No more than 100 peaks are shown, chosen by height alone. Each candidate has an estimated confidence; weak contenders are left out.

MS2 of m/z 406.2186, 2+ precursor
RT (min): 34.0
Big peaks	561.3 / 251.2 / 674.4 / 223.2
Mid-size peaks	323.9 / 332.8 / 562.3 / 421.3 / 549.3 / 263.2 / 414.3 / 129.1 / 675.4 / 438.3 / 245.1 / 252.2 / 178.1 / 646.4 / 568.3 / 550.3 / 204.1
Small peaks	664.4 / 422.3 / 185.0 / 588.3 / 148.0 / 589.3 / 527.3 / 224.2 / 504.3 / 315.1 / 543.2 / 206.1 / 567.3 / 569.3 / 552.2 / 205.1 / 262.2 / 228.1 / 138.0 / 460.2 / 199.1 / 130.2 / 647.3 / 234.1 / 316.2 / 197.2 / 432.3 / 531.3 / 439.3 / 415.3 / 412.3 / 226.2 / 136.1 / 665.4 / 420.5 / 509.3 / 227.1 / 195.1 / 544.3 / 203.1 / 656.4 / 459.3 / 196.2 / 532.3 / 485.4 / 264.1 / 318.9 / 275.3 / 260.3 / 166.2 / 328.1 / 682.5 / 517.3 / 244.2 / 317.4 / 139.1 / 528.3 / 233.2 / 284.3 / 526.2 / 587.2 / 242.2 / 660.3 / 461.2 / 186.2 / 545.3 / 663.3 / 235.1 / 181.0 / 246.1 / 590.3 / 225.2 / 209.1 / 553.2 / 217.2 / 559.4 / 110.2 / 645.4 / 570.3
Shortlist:
  HLGLKDE - 0.99
Monoisotopic mass: 810.4236 Da
Mass error: -1.1 ppm
Precursor neutral mass: 810.423 Da
Stretches of unproven order: none
Ions assigned: 148.0: y1 | 223.2: a2 | 245.1: y2-H2O | 251.2: b2 | 263.2: y2 | 332.8: b6++ | 421.3: b4 | 422.3: b4 isotope | 504.3: y4 | 531.3: b5-H2O | 543.2: y5-H2O | 549.3: b5 | 550.3: b5 isotope | 561.3: y5 | 562.3: y5 isotope | 646.4: b6-H2O | 664.4: b6 | 665.4: b6 isotope | 674.4: y6 | 675.4: y6 isotope

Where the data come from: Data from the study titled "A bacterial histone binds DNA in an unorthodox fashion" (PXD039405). Experimental condition: organism: Bdellovibrio bacteriovorus; material: cells; extract: sucrose gradient top fraction (soluble cytosolic proteins); method: LTQ Orbitrap Velos, CID, 120 min stepped gradient. Proteolysis: trypsin. Fragmentation = CID. MS2 resolution: low (0.5 m/z tolerance).